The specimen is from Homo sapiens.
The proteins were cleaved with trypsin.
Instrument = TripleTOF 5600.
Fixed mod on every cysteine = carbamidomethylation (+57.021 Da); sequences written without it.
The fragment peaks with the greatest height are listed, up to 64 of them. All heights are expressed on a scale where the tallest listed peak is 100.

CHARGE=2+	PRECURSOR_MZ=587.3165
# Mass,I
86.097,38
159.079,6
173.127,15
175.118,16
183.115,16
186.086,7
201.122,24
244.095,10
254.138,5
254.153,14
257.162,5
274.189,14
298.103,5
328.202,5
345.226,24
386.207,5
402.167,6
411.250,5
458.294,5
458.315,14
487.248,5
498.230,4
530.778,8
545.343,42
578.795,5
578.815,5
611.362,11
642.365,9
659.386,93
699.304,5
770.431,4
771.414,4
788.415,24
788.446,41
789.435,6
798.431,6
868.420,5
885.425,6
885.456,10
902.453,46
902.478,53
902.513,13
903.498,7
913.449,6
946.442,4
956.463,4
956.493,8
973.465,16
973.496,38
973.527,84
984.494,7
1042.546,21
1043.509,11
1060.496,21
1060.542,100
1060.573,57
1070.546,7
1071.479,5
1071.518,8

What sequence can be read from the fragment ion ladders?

Given a precursor m/z of 587.3165 and a charge of 2+, the neutral mass equals 1172.618 Da.

Series: y; read from: C-terminus; start: water plus a proton (19.018):
y1 175.118: +156.100 = R
y2 274.189: +99.071 = V
y3 345.226: +71.037 = A
y4 458.315: +113.089 = L/I
y5 545.343: +87.028 = S
y6 659.386: +114.043 = N
y7 788.415: +129.029 = E
y9 973.496: +185.081 = a gap consistent with A + N, or G + Q
y10 1060.542: +87.046 = S
Delta mass, final y ion to intact peptide (MH+): 113.08 = L/I

b ladder, starting at 1.007 for a proton, read from the N-terminus:
b2 201.122: +200.115 = a gap consistent with L/I + S, or T + V
b4 386.207: +185.085 = a gap consistent with A + N, or G + Q

Putting the steps together: LS[gap 185.085]ENSLAVR. This is not a full sequence. Read L as L or I.

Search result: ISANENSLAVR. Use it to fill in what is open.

185.085 Da is AN, whose residues add up to 185.080.
The whole peptide comes to 1172.615 Da, against 1172.618 measured.

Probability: 0.99
Ion assignments: 86.10 is L/I immonium | 173.13 is a2 | 175.12 is y1 | 183.12 is b2-H2O | 186.09 is internal AN | 201.12 is b2 | 244.10 is internal NE | 254.15 is b3-H2O | 257.16 is y2-NH3 | 274.19 is y2 | 328.20 is y3-NH3 | 345.23 is y3 | 386.21 is b4 | 458.32 is y4 | 487.25 is y9(2+) | 530.78 is y10(2+) | 545.34 is y5 | 578.80 is precursor-NH3(2+) | 642.37 is y6-NH3 | 659.39 is y6 | 699.30 is b7-NH3 | 770.43 is y7-H2O | 771.41 is y7-NH3 | 788.42 is y7 | 885.46 is y8-NH3 | 902.48 is y8 | 956.49 is y9-NH3 | 973.50 is y9 | 1042.55 is y10-H2O | 1043.51 is y10-NH3 | 1060.54 is y10